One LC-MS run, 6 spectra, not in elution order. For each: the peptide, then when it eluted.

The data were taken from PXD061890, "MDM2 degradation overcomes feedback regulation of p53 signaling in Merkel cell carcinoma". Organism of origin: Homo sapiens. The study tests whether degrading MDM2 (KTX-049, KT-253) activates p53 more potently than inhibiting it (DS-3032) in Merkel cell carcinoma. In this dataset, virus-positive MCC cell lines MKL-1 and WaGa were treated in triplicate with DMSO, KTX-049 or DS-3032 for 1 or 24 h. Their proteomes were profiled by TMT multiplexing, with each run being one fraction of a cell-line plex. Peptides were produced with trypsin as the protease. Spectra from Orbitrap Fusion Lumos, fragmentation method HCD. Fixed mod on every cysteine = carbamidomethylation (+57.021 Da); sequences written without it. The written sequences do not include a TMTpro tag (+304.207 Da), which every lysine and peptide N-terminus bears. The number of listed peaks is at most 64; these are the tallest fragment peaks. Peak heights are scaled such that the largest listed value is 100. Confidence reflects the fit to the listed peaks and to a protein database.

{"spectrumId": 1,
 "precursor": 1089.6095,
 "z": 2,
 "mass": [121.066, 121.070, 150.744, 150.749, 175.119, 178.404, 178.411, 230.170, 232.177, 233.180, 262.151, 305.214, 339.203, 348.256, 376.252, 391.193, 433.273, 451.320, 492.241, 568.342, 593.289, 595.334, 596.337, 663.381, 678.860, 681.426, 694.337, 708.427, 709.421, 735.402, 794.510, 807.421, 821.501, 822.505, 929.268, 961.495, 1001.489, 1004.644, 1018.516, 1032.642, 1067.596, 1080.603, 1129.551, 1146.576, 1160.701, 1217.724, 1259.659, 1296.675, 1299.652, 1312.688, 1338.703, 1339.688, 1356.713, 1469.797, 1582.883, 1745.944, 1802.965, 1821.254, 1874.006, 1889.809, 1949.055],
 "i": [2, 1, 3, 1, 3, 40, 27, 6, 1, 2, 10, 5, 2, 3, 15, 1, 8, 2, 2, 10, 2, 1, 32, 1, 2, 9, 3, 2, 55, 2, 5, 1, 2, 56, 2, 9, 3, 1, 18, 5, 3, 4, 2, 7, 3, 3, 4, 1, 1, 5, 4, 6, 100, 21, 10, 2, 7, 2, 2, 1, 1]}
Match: AGYIIPLQGPGLTTTESR
Confidence: confident
Close rivals: none
Explained peaks:
| m/z | ion |
|---|---|
| 1356.71 | y13 |
| 822.51 | b5 |
| 709.42 | b4 |
| 596.34 | b3 |
| 1469.80 | y14 |
| 1018.52 | y10 |
| 376.25 | b1 |
| 1582.88 | y15 |
| 568.34 | a3 |
| 262.15 | y2 |
| 681.43 | a4 |
| 961.50 | y9 |
| 433.27 | b2 |
| 1802.97 | y17 |
| 1146.58 | y11 |
| 1339.69 | y13-NH3 |
| 794.51 | a5 |
| 305.21 | whole tag |
| 1032.64 | b7 |
| 1080.60 | parent-H2O++ |
| 1338.70 | y13-H2O |
| 1259.66 | y12 |
| 348.26 | a1 |
| 1001.49 | y10-NH3 |
| 175.12 | y1 |
| 1160.70 | b8 |
| 694.34 | y6 |
| 1217.72 | b9 |
| 1745.94 | y16 |
| 593.29 | y5 |
| 1129.55 | y11-NH3 |
| 339.20 | internal PLQ |
| 678.86 | y13++ |
| 492.24 | y4 |
| 735.40 | y14++ |
| 391.19 | y3 |
| 807.42 | y7 |
| 1004.64 | a7 |
Elution time: 68.1 minutes

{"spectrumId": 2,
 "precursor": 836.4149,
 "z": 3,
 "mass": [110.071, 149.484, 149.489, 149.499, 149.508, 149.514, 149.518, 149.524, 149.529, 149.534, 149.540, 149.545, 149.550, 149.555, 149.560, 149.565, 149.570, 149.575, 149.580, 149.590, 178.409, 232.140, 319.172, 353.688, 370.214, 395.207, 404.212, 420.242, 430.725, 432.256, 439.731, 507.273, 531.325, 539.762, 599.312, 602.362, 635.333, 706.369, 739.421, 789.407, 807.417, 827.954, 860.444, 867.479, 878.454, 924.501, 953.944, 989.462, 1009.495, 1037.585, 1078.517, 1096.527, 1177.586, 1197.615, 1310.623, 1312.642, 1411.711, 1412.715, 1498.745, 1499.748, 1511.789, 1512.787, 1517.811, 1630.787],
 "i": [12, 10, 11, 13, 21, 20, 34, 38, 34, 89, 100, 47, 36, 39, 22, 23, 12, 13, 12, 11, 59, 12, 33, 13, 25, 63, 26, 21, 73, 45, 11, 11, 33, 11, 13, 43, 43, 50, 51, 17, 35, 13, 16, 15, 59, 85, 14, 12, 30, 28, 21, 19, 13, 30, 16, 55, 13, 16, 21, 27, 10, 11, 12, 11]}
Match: DSQATAMSVDCLGQHAVLSGR
Confidence: confident
Close rivals: none
Explained peaks:
| m/z | ion |
|---|---|
| 924.50 | y9 |
| 878.45 | b6 |
| 1312.64 | y12 |
| 739.42 | y7 |
| 706.37 | b4 |
| 432.26 | y4 |
| 602.36 | y6 |
| 635.33 | b3 |
| 807.42 | b5 |
| 531.33 | y5 |
| 319.17 | y3 |
| 1197.62 | y11 |
| 1009.50 | b7 |
| 1037.59 | y10 |
| 1499.75 | y14 iso1 |
| 370.21 | y7++ |
| 420.24 | b1 |
| 1078.52 | b8-H2O |
| 1498.75 | y14 |
| 1096.53 | b8 |
| 789.41 | b5-H2O |
| 860.44 | b6-H2O |
| 1310.62 | b10 |
| 1412.72 | y13 iso1 |
| 867.48 | y8 |
| 1177.59 | b9-H2O |
| 1411.71 | y13 |
| 599.31 | y11++ |
| 110.07 | imm(H) |
| 232.14 | y2 |
| 507.27 | b2 |
Elution time: 37.9 minutes

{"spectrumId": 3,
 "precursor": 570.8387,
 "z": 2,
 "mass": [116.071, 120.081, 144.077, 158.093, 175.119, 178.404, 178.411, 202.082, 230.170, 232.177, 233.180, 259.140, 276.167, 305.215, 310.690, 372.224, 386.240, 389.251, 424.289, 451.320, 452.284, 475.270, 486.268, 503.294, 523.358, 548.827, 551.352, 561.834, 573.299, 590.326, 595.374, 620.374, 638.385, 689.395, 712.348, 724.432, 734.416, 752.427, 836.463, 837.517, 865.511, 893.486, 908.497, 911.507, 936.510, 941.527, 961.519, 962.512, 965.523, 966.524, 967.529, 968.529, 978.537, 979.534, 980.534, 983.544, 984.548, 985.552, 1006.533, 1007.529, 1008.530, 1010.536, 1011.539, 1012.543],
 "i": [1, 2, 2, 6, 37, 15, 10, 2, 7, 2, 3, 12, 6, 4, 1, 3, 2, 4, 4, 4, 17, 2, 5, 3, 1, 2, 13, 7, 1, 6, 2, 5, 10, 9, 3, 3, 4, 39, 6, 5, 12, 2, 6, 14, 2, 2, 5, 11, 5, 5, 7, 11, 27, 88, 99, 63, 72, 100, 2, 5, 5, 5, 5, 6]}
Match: FVSNITR
Confidence: confident
Close rivals: none
Explained peaks:
| m/z | ion |
|---|---|
| 752.43 | b4 |
| 175.12 | y1 |
| 452.28 | b1 |
| 551.35 | b2 |
| 259.14 | y2-NH3 |
| 865.51 | b5 |
| 638.39 | b3 |
| 689.40 | y6 |
| 561.83 | parent-H2O++ |
| 158.09 | y1-NH3 |
| 276.17 | y2 |
| 590.33 | y5 |
| 486.27 | y4-NH3 |
| 620.37 | b3-H2O |
| 837.52 | a5 |
| 389.25 | y3 |
| 305.22 | whole tag |
| 734.42 | b4-H2O |
| 424.29 | a1 |
| 724.43 | a4 |
| 503.29 | y4 |
| 372.22 | y3-NH3 |
| 120.08 | imm(F) |
| 523.36 | a2 |
| 573.30 | y5-NH3 |
Elution time: 25.4 minutes

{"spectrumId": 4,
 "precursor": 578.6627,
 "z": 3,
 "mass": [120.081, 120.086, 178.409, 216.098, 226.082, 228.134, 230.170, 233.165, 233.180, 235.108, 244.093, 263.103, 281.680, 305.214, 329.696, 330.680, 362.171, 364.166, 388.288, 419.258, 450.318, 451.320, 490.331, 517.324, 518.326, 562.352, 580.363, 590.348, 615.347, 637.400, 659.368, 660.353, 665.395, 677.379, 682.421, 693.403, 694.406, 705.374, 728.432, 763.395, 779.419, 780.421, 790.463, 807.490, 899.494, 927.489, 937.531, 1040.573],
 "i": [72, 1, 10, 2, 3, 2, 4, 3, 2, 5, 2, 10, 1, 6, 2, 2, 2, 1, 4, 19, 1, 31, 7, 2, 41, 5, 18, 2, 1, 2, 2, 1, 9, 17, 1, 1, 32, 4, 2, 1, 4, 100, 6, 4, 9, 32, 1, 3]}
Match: NVFDFLNEK
Confidence: confident
Close rivals: none
Explained peaks:
| m/z | ion |
|---|---|
| 780.42 | b4 |
| 120.08 | imm(F) |
| 518.33 | b2 |
| 927.49 | b5 |
| 694.41 | y3 |
| 451.32 | y1 |
| 419.26 | b1 |
| 580.36 | y2 |
| 677.38 | y3-NH3 |
| 263.10 | internal FD |
| 665.40 | b3 |
| 899.49 | a5 |
| 490.33 | a2 |
| 305.21 | whole tag |
| 790.46 | y4-NH3 |
| 235.11 | internal FD-CO |
| 562.35 | y2-H2O |
| 807.49 | y4 |
| 226.08 | internal NE-H2O |
| 1040.57 | b6 |
| 637.40 | a3 |
| 216.10 | internal NE-CO |
| 228.13 | internal LN |
| 362.17 | internal VFD |
| 244.09 | internal NE |
| 763.40 | b4-NH3 |
| 281.68 | y2-H2O++ |
| 937.53 | y5-NH3 |
Elution time: 80.9 minutes

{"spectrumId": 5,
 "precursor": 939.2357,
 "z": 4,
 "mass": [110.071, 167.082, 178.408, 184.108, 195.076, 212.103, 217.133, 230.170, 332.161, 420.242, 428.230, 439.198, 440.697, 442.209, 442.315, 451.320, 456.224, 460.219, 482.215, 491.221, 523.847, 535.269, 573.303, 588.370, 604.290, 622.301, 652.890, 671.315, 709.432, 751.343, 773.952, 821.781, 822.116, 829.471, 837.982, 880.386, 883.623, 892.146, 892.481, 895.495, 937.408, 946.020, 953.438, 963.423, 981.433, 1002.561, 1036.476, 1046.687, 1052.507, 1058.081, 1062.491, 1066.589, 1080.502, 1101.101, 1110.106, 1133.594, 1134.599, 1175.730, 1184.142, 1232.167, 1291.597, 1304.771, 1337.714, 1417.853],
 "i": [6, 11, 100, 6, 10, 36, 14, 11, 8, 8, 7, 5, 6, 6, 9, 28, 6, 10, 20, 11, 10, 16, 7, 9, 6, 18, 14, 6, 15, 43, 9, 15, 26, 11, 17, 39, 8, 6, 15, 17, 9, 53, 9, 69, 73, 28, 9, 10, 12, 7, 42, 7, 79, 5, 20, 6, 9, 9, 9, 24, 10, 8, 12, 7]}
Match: DDSEETVPNPFSQLTDQELEEYKK
Confidence: confident
Close rivals: none
Explained peaks:
| m/z | ion |
|---|---|
| 1080.50 | b7 |
| 981.43 | b6 |
| 963.42 | b6-H2O |
| 946.02 | y10++ |
| 751.34 | b4 |
| 1062.49 | b7-H2O |
| 880.39 | b5 |
| 212.10 | internal PN |
| 1002.56 | y11++ |
| 451.32 | y1 |
| 822.12 | y15+++ iso1 |
| 1232.17 | y15++ |
| 1110.11 | y13++ |
| 622.30 | b3 |
| 895.50 | y9++ |
| 837.98 | y8++ |
| 535.27 | b2 |
| 892.48 | y17+++ iso1 |
| 709.43 | y6++ |
| 821.78 | y15+++ |
| 652.89 | y5++ |
| 1052.51 | a7 |
| 1337.71 | y17++ |
| 829.47 | y8-NH3++ |
| 1291.60 | b9 |
| 460.22 | internal PFSQ |
| 523.85 | y3++ |
| 1046.69 | y3 |
| 773.95 | y7++ |
| 442.32 | y2++ |
| 1175.73 | y4 |
| 588.37 | y4++ |
| 953.44 | a6 |
| 1304.77 | y5 |
| 420.24 | b1 |
| 332.16 | internal PFS |
| 883.62 | y2 |
| 1066.59 | y12++ |
| 573.30 | internal PFSQL |
| 1417.85 | y6 |
| 1058.08 | y12-NH3++ |
| 892.15 | y17+++ |
| 456.22 | internal PNPF |
| 604.29 | b3-H2O |
| 184.11 | internal PN-CO |
| 671.32 | internal PNPFSQ |
| 1101.10 | y13-H2O++ |
Elution time: 79.9 minutes

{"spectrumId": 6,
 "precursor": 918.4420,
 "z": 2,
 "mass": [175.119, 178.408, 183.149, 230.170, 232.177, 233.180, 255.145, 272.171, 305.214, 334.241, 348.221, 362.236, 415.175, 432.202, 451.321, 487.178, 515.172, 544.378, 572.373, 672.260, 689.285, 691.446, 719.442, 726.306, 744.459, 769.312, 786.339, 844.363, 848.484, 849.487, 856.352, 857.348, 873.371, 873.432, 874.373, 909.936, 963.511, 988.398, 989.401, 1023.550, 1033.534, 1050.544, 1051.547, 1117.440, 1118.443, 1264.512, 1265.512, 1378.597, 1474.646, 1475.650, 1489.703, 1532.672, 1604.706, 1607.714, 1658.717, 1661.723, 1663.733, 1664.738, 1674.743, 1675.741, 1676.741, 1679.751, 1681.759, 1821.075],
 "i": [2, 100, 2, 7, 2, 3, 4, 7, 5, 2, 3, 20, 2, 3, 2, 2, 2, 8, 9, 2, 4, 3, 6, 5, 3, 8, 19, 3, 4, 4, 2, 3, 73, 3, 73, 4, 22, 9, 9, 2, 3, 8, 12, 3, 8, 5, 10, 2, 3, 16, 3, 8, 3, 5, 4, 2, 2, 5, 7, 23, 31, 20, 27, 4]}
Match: GPLFEDSPPCCPR
Confidence: confident
Close rivals: none
Explained peaks:
| m/z | ion |
|---|---|
| 874.37 | y7 iso1 |
| 873.37 | y7 |
| 963.51 | b6 |
| 362.24 | b1 |
| 786.34 | y6 |
| 572.37 | b3 |
| 989.40 | y8 iso1 |
| 988.40 | y8 |
| 769.31 | y6-NH3 |
| 544.38 | a3 |
| 1050.54 | b7 |
| 272.17 | y2 |
| 719.44 | b4 |
| 305.21 | whole tag |
| 1264.51 | y10 |
| 909.94 | parent-NH3++ |
| 848.48 | b5 |
| 255.15 | y2-NH3 |
| 689.29 | y5 |
| 1117.44 | y9 |
| 691.45 | a4 |
| 432.20 | y3 |
| 1474.65 | y12 |
| 515.17 | internal PPCC |
| 856.35 | y7-NH3 |
| 415.18 | y3-NH3 |
| 334.24 | a1 |
| 175.12 | y1 |
| 672.26 | y5-NH3 |
Elution time: 35.0 minutes